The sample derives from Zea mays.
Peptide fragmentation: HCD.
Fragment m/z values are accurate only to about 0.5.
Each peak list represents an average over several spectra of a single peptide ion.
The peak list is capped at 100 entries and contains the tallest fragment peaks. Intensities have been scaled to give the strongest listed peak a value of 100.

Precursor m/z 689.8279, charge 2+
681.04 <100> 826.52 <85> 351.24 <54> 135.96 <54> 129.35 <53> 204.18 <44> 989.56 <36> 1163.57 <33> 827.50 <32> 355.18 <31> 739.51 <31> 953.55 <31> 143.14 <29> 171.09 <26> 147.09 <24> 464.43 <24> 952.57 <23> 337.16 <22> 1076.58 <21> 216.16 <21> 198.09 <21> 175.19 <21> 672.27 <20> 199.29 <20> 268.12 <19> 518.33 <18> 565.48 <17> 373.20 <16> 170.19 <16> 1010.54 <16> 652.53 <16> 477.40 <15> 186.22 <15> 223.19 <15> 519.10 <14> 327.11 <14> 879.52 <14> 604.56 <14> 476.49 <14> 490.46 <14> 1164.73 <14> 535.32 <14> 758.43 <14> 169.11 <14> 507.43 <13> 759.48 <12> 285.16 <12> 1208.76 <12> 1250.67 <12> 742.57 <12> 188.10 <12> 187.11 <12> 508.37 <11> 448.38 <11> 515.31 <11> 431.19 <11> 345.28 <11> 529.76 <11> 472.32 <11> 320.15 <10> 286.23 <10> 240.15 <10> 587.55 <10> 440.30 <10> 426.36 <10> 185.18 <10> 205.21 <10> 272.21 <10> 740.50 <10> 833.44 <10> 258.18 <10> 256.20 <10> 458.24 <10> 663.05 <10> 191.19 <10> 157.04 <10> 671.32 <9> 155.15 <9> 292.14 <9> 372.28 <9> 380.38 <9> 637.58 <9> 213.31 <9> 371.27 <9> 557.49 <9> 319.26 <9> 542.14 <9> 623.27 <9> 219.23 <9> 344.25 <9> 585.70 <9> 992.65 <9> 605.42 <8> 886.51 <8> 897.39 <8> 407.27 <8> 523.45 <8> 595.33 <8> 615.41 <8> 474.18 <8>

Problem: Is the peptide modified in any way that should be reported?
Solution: None.

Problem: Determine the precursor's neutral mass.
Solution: Taking the proton mass 1.00728 off the m/z and then multiplying by 2 gives 1377.641 Da.

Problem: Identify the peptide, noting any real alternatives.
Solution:
1) QSSSYSSSTLFGK (99%)

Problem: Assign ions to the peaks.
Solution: imm(Y) = 135.96, y1 = 147.09, y2-H2O = 186.22, a2 = 188.10, b2-H2O = 198.09, y2 = 204.18, b2 = 216.16, b3-H2O = 285.16, y3 = 351.24, b4-H2O = 372.28, b4-NH3 = 373.20, y4 = 464.43, b5-H2O = 535.32, y5 = 565.48, b6-NH3 = 623.27, y6 = 652.53, precursor-H2O^2+ = 681.04, y7 = 739.51, y7 iso1 = 740.50, y8 = 826.52, y8 iso1 = 827.50, b9-H2O = 897.39, y9 = 989.56, b10-H2O = 1010.54, y10 = 1076.58, y11 = 1163.57, y11 iso1 = 1164.73, y12 = 1250.67

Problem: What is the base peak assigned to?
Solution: What appears at m/z 681.04 is precursor-H2O^2+, namely the whole peptide after loss of water.

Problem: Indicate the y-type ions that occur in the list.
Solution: y1, y2, y3, y4, y5, y6, y7, y8, y9, y10, y11 and y12.

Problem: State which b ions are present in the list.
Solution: b2.

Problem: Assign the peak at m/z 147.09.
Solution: Peak m/z 147.09 -> y1: the last residue (K), charge 1+.